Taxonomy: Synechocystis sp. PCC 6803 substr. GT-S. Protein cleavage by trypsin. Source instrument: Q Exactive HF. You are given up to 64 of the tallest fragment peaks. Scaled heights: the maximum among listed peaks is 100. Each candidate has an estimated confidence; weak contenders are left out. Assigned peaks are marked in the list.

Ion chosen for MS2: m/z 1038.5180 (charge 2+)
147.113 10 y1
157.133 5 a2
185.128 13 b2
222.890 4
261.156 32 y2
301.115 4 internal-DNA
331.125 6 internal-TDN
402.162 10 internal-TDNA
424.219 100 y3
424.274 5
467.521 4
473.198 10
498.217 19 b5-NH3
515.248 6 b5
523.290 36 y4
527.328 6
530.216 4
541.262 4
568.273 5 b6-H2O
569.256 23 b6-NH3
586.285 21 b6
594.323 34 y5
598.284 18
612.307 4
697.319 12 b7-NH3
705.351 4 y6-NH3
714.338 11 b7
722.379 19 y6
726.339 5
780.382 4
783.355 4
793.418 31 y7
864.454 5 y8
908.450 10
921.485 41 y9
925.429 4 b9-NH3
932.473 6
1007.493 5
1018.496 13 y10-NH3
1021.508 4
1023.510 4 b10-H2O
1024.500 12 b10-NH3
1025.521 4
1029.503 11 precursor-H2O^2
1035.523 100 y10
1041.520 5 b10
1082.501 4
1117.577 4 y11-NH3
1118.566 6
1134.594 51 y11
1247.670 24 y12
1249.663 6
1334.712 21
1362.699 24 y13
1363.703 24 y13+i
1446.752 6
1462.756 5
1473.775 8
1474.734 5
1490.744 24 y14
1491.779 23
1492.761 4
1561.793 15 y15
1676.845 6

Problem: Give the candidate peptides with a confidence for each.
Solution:
1) ALTDNAQS(+27.99)LVNGAAQAVYNK	fairly confident